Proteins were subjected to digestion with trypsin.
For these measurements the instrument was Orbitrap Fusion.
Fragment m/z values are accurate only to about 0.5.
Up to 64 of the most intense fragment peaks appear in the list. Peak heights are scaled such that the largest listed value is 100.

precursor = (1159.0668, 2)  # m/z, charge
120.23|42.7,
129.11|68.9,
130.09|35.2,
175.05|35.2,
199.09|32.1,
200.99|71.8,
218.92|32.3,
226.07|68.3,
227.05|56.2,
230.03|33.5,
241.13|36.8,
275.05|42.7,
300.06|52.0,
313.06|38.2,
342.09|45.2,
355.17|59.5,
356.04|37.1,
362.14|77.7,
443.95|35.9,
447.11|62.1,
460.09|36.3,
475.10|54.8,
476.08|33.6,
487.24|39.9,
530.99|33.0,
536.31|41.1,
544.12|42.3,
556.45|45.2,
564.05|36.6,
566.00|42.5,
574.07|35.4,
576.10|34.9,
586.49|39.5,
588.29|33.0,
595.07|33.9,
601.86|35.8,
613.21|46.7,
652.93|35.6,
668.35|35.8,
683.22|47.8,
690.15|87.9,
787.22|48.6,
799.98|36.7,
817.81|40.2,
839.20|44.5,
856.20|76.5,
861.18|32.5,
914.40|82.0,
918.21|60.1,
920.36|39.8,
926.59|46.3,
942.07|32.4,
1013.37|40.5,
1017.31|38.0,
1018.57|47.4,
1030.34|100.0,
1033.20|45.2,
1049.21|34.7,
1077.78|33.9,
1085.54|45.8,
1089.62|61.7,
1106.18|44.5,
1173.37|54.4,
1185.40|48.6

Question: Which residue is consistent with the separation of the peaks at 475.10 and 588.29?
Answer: The residue mass of leucine or isoleucine (L/I) is 113.08, which matches the gap of 113.19.

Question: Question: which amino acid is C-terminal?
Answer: R (arginine).

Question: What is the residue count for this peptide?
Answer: It has 21 residues.

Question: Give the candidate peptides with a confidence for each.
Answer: FVDLLQESPDGVVDLNEASNR - firm, 99%

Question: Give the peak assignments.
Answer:
y1: 175.05
a2: 218.92
b3: 362.14
y4: 447.11
b4: 475.10
y5: 576.10
b5: 588.29
y6: 690.15
y8: 918.21
y9: 1017.31
y20(2+): 1085.54
y11: 1173.37

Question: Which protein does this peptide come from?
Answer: Transcription factor E2f1 (E2f1, Q27368, Drosophila melanogaster), residues 266 to 286.

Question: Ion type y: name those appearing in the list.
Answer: y1, y4, y5, y6, y8, y9, y11 and y20.

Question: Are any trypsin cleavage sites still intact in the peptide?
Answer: None.